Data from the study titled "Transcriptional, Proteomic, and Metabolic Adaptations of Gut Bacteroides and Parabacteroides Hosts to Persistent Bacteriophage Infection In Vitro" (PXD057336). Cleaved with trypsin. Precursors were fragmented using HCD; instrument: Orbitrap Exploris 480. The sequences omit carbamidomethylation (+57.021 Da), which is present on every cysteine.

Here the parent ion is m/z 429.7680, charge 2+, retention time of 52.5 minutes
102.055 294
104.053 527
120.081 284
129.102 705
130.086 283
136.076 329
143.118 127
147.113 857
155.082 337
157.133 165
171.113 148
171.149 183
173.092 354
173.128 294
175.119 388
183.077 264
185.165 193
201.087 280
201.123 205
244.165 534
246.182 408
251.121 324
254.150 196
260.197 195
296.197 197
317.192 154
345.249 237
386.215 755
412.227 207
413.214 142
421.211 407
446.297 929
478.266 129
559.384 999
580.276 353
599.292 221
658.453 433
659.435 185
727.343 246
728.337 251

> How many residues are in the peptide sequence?
Peptide length = 8 residues.

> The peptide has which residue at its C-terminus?
Residue: lysine (K).

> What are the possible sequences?
EAVLTVVK (99%)

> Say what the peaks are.
102.055: a1 | 129.102: y1-H2O | 130.086: y1-NH3 | 147.113: y1 | 173.092: a2 | 183.077: b2-H2O | 201.087: b2 | 246.182: y2 | 345.249: y3 | 446.297: y4 | 559.384: y5 | 658.453: y6

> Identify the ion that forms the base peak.
The annotation at m/z 559.384 is y5, which stands for the last 5 residues (LTVVK), charge 1+.

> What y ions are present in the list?
y1, y2, y3, y4, y5 and y6.